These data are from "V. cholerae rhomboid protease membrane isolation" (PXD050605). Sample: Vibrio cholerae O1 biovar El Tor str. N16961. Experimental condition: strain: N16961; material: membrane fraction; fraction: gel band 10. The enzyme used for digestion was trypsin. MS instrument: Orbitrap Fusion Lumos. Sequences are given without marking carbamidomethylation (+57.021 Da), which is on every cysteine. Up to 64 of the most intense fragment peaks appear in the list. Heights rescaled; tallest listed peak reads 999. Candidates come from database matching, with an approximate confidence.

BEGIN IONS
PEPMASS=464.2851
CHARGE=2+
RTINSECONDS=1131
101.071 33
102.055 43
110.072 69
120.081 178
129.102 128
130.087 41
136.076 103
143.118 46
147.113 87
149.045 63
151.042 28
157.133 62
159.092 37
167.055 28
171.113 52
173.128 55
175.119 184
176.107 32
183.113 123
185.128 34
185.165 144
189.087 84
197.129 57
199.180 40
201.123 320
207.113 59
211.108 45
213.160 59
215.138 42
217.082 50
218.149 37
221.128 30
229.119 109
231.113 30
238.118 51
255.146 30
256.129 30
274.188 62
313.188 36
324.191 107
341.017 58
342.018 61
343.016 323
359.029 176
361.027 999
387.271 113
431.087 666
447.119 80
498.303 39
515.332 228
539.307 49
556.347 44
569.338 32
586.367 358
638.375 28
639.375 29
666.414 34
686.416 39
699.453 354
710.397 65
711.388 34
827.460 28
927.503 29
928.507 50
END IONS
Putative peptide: EVLAQIVR 0.99
Elemental formula: C41H74N12O12
Theoretical neutral mass: 926.5549 Da
Precursor error: +0.8 ppm
Intensity explained: 31%
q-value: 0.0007
Protein: ClpB protein (VC_A0116, Q9KN49)
Residues: 777-784
Species: Vibrio cholerae
Observed mass: 926.556 Da
Stretches of unproven order: E1-V2
Identified fragments:
y1	175.119
y2	274.188
y3	387.271
y4	515.332
y5	586.367
y6	699.453
b2	229.119
y4-17	498.303
y5-17	569.338
b2-18	211.108
b3-18	324.191
a1	102.055
a2	201.123
int(LAQ)	313.188
Imm-Q	101.071